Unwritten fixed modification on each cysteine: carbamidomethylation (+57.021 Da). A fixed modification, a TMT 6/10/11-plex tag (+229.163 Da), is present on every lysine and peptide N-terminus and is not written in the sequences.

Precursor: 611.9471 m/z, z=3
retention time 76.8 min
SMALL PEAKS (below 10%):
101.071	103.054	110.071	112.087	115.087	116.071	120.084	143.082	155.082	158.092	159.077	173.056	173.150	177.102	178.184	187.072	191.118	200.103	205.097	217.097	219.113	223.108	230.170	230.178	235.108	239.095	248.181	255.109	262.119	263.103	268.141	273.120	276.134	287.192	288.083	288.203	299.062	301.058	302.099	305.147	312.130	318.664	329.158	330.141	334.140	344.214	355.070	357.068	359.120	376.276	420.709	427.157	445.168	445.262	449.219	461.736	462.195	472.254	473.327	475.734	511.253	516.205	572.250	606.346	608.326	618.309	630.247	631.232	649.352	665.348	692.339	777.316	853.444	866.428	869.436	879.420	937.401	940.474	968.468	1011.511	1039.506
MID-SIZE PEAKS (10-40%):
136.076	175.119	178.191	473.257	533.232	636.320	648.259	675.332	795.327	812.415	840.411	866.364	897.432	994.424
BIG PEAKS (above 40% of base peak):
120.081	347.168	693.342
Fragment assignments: 112.087 = R-NH3 immonium; 115.087 = AA-CO internal; 120.081 = F immonium; 136.076 = Y immonium; 143.082 = AA internal; 158.092 = y1-NH3; 159.077 = GE-CO internal; 173.056 = DG internal; 175.119 = y1; 177.102 = GF-CO internal; 187.072 = GE internal; 191.118 = AF-CO internal; 200.103 = GAA internal; 205.097 = GF internal; 219.113 = AF internal; 230.170 = intact tag; 235.108 = FD-CO internal; 262.119 = GFG internal; 263.103 = FD internal; 273.120 = y2-NH3; 276.134 = FGA internal; 287.192 = b1; 288.083 = DGD internal; 302.099 = DAD internal; 329.158 = y3-H2O; 330.141 = y3-NH3; 334.140 = AFD internal; 344.214 = b2; 347.168 = y3; 359.120 = DADG internal; 445.168 = y4-NH3; 445.262 = a3; 462.195 = y4; 473.257 = b3; 516.205 = y5-NH3; 533.232 = y5; 608.326 = a4; 618.309 = b4-H2O; 630.247 = y6-H2O; 631.232 = y6-NH3; 636.320 = b4; 648.259 = y6; 665.348 = a5; 675.332 = b5-H2O; 693.342 = b5; 777.316 = y7-H2O; 795.327 = y7; 812.415 = a6; 840.411 = b6; 866.364 = y8; 869.436 = a7; 879.420 = b7-H2O; 897.432 = b7; 937.401 = y9; 940.474 = a8; 968.468 = b8; 994.424 = y10; 1011.511 = a9; 1039.506 = b9
Peptide call: GGEYGFGAAFDADGDR (firm)
Calculated mass: 1832.8168 Da | Error: +1.4 ppm | Protein: Phosphoglucomutase-like protein 5 (PGM5, Q15124)

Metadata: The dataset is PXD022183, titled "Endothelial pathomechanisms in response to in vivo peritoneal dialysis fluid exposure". The material is from Homo sapiens. The peptides come from proteins digested with trypsin. Note that the data were acquired on Q Exactive with HCD fragmentation.